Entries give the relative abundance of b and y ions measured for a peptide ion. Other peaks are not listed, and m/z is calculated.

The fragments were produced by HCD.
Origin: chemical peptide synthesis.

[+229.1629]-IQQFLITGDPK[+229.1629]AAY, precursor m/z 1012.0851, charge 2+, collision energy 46
(182.08,1%) <y1+>
(343.25,100%) <b1+>
(471.31,70%) <b2+>
(599.37,59%) <b3+>
(681.41,8%) <y4+>
(746.44,38%) <b4+>
(778.47,34%) <y5+>
(859.52,17%) <b5+>
(972.61,4%) <b6+>
(1073.66,1%) <b7+>
(1245.70,1%) <b9+>

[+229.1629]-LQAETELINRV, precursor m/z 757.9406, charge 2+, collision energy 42
(274.19,14%) <y2+>
(343.25,96%) <b1+>
(388.23,14%) <y3+>
(471.31,89%) <b2+>
(501.31,10%) <y4+>
(542.35,32%) <b3+>
(614.40,38%) <y5+>
(671.39,51%) <b4+>
(699.40,7%) <b10++>
(743.44,7%) <y6+>
(772.44,32%) <b5+>
(844.49,24%) <y7+>
(901.48,100%) <b6+>
(973.53,10%) <y8+>
(1014.57,40%) <b7+>
(1044.57,18%) <y9+>
(1127.65,8%) <b8+>
(1172.63,19%) <y10+>

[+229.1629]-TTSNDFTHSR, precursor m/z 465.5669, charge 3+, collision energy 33
(175.12,15%) <y1+>
(200.11,32%) <y3++>
(250.63,20%) <y4++>
(262.15,35%) <y2+>
(324.17,14%) <y5++>
(331.22,13%) <b1+>
(381.68,5%) <y6++>
(399.21,77%) <y3+>
(432.27,36%) <b2+>
(438.70,1%) <y7++>
(500.26,99%) <y4+>
(519.30,38%) <b3+>
(633.34,29%) <b4+>
(647.33,29%) <y5+>
(748.37,100%) <b5+>
(762.35,13%) <y6+>
(876.40,3%) <y7+>
(895.44,8%) <b6+>
(963.43,1%) <y8+>
(996.48,4%) <b7+>

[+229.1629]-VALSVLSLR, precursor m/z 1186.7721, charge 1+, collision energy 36
(175.12,30%) <y1+>
(288.20,6%) <y2+>
(329.24,29%) <b1+>
(375.24,7%) <y3+>
(400.28,52%) <b2+>
(488.32,7%) <y4+>
(513.36,60%) <b3+>
(587.39,6%) <y5+>
(600.39,100%) <b4+>
(674.42,6%) <y6+>
(699.46,71%) <b5+>
(812.54,80%) <b6+>
(858.54,5%) <y8+>
(899.58,53%) <b7+>
(1012.66,10%) <b8+>

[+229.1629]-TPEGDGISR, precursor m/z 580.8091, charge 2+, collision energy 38
(175.12,34%) <y1+>
(262.15,6%) <y2+>
(331.22,62%) <b1+>
(415.70,3%) <y8++>
(432.26,100%) <y4+>
(557.31,9%) <b3+>
(604.30,17%) <y6+>
(614.33,3%) <b4+>
(729.36,41%) <b5+>
(786.38,23%) <b6+>
(830.40,61%) <y8+>
(899.47,10%) <b7+>
(986.50,7%) <b8+>

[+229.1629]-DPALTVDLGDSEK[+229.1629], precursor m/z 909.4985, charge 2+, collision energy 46
(345.20,100%) <b1+>
(376.28,25%) <y1+>
(442.25,21%) <b2+>
(505.32,7%) <y2+>
(513.29,41%) <b3+>
(592.35,27%) <y3+>
(626.37,20%) <b4+>
(707.38,4%) <y4+>
(727.42,9%) <b5+>
(764.40,8%) <y5+>
(826.49,2%) <b6+>
(877.48,10%) <y6+>
(941.51,9%) <b7+>
(992.51,4%) <y7+>
(1091.58,2%) <y8+>
(1192.63,2%) <y9+>

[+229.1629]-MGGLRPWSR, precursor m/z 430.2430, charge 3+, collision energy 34
(175.12,29%) <y1+>
(262.15,9%) <y2+>
(273.15,23%) <y4++>
(361.21,8%) <b1+>
(372.72,47%) <b5++>
(418.23,8%) <b2+>
(436.25,3%) <y7++>
(448.23,17%) <y3+>
(464.76,16%) <y8++>
(475.25,56%) <b3+>
(514.29,14%) <b7++>
(545.28,100%) <y4+>
(557.81,23%) <b8++>
(588.34,23%) <b4+>

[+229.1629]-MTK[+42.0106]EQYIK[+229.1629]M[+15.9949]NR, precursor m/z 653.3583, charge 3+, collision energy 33
(175.12,2%) <y1+>
(599.33,1%) <y7++>
(632.36,100%) <b3+>
(761.41,2%) <b4+>
(761.94,1%) <b8++>
(889.47,1%) <b5+>

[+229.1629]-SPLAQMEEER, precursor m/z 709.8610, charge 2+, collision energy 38
(175.12,77%) <y1+>
(304.16,76%) <y2+>
(317.20,100%) <b1+>
(414.26,3%) <b2+>
(433.20,25%) <y3+>
(527.34,30%) <b3+>
(551.76,3%) <y9++>
(562.25,5%) <y4+>
(598.38,31%) <b4+>
(693.29,9%) <y5+>
(726.43,36%) <b5+>
(821.35,7%) <y6+>
(857.48,9%) <b6+>
(892.38,14%) <y7+>
(986.52,12%) <b7+>
(1005.47,8%) <y8+>
(1102.52,49%) <y9+>
(1115.56,9%) <b8+>
(1244.60,5%) <b9+>

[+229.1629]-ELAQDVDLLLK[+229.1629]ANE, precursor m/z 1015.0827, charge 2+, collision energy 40
(359.21,100%) <b1+>
(472.30,59%) <b2+>
(515.33,9%) <y7++>
(543.33,43%) <b3+>
(671.39,20%) <b4+>
(690.40,28%) <y4+>
(786.42,56%) <b5+>
(803.48,18%) <y5+>
(849.02,10%) <b11++>
(884.53,3%) <b12++>
(885.49,9%) <b6+>
(916.57,8%) <y6+>
(941.56,3%) <b13++>
(1000.51,51%) <b7+>
(1029.65,11%) <y7+>
(1113.60,21%) <b8+>
(1144.68,3%) <y8+>
(1226.68,13%) <b9+>
(1243.75,4%) <y9+>
(1339.77,4%) <b10+>
(1358.77,2%) <y10+>

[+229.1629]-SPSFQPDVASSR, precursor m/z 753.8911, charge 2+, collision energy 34
(175.12,18%) <y1+>
(317.20,91%) <b1+>
(349.18,5%) <y3+>
(420.22,9%) <y4+>
(501.29,14%) <b3+>
(519.29,100%) <y5+>
(595.79,9%) <y11++>
(648.36,14%) <b4+>
(731.37,32%) <y7+>
(776.41,50%) <b5+>
(859.43,9%) <y8+>
(988.49,36%) <b7+>
(1006.50,5%) <y9+>
(1087.56,5%) <b8+>
(1093.53,5%) <y10+>
(1158.60,5%) <b9+>
(1190.58,59%) <y11+>

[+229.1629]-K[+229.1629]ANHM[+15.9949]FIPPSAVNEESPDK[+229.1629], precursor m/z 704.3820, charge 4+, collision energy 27
(294.68,35%) <y3++>
(338.20,10%) <y4++>
(376.28,22%) <y1+>
(439.59,3%) <b7+++>
(471.94,4%) <b8+++>
(491.30,10%) <y2+>
(528.80,3%) <b5++>
(533.30,4%) <b10+++>
(556.98,10%) <b11+++>
(588.36,80%) <y3+>
(590.00,7%) <b12+++>
(602.34,12%) <b6++>
(628.02,14%) <b13+++>
(658.88,100%) <b7++>
(671.03,27%) <b14+++>
(707.41,4%) <b8++>
(714.05,5%) <b15+++>
(749.88,2%) <y12++>
(799.45,4%) <b10++>
(804.43,17%) <y5+>
(834.97,25%) <b11++>
(884.50,22%) <b12++>
(933.47,7%) <y6+>
(941.52,9%) <b13++>
(1047.52,4%) <y7+>
(1070.57,2%) <b15++>
(1316.75,9%) <b7+>

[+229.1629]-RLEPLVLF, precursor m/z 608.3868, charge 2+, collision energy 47
(166.09,16%) <y1+>
(279.17,6%) <y2+>
(363.23,100%) <b4++>
(386.27,19%) <b1+>
(419.77,34%) <b5++>
(469.31,4%) <b6++>
(499.36,5%) <b2+>
(628.40,21%) <b3+>
(725.45,10%) <b4+>
(838.53,26%) <b5+>
(937.60,5%) <b6+>

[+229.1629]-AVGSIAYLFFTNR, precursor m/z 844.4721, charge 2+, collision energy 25
(175.12,39%) <y1+>
(289.16,8%) <y2+>
(301.21,100%) <b1+>
(390.21,15%) <y3+>
(400.28,95%) <b2+>
(457.30,27%) <b3+>
(537.28,19%) <y4+>
(544.33,33%) <b4+>
(657.41,46%) <b5+>
(684.35,24%) <y5+>
(728.45,53%) <b6+>
(797.43,20%) <y6+>
(891.51,45%) <b7+>
(960.49,25%) <y7+>
(1004.60,49%) <b8+>
(1031.53,52%) <y8+>
(1144.61,32%) <y9+>
(1151.67,39%) <b9+>
(1231.65,18%) <y10+>
(1288.67,79%) <y11+>
(1298.73,15%) <b10+>
(1387.74,70%) <y12+>
(1399.78,8%) <b11+>
(1513.83,11%) <b12+>